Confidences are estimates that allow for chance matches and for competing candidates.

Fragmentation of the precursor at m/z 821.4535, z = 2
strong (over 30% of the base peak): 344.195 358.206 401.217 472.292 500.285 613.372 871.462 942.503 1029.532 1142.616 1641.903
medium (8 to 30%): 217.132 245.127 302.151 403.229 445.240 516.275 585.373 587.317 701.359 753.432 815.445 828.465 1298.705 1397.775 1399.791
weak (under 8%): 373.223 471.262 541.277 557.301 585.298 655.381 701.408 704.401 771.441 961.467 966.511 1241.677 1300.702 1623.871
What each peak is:
- 358.21: y3
- 445.24: y4
- 516.28: y5
- 587.32: y6
- 701.36: y7
- 871.46: y9
- 942.50: y10
- 1029.53: y11
- 1142.62: y12
- 1241.68: y13
- 1298.71: y14
- 1397.78: y15
- 245.13: b2
- 344.20: b3
- 401.22: b4
- 500.29: b5
- 613.37: b6
- 771.44: b8
- 828.47: b9
- 753.43: b8-H2O
- 217.13: a2
- 373.22: a4
- 472.29: a5
- 585.37: a6
- 1641.90: precursor
Sequence: PFVGVLSAGINAASPNK
Chance of being right: 99%
Next best: none close
Modified residues: none
Chemical formula: C74H120N20O22
Monoisotopic mass: 1640.8886 Da
Source protein: Maltose/maltodextrin-binding periplasmic protein (malE, P0AEX9)
Location: 283-299
Protein's organism: Escherichia coli
Measured neutral mass: 1640.892 Da
Residues the ladder does not order: P1-F2, P15-K17

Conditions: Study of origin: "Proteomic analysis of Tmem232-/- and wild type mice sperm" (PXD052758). Sampled organism(s): Mus musculus. Sample conditions: material: sperm from caudal epididymis; time: 8 weeks old; multiplexed genotypes: Tmem232 knockout and wild type. The enzyme used for digestion was trypsin. For these measurements the instrument was timsTOF Pro. Charge deconvolution was applied to those fragments whose charge was readable.